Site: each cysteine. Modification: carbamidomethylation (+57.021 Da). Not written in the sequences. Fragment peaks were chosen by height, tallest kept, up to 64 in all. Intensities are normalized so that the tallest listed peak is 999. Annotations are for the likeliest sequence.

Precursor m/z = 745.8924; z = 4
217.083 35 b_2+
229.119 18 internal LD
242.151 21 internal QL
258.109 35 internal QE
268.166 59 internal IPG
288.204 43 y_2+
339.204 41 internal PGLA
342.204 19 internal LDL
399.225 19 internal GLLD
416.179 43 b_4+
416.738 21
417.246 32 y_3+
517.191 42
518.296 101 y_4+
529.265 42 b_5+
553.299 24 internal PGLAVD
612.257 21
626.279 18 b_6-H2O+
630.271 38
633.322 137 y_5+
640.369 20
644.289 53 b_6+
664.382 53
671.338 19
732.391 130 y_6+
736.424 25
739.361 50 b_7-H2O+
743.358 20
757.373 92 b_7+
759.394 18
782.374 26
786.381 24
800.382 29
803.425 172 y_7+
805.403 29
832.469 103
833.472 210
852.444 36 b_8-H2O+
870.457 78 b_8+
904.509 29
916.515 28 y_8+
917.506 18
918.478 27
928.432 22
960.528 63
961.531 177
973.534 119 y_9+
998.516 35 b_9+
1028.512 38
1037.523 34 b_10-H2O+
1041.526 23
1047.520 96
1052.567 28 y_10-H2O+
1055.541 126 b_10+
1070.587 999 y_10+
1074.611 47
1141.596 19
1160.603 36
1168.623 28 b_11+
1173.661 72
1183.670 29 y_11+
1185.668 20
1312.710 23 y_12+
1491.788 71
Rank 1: TDAQLDLLQGLLDGSQEIPGLAVDTELR, near certain, 99%
Formula: C128H214N34O47 | Precursor mass error: +0.1 ppm | Matched intensity: 65% | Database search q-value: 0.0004 | Protein: Aminopeptidase N (pepN5, A0ABY3Z653) | Location: 668-695 | Neutral mass: 2979.540 Da

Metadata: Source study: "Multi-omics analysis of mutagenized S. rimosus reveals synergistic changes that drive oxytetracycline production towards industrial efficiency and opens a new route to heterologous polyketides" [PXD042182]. The sample was taken from Streptomyces rimosus subsp. rimosus. Sample details: material: cells. Digested with trypsin. These spectra were measured on Q Exactive HF. These are deconvoluted peaks, so an ion of higher charge, the precursor included, can appear at its 1+ m/z.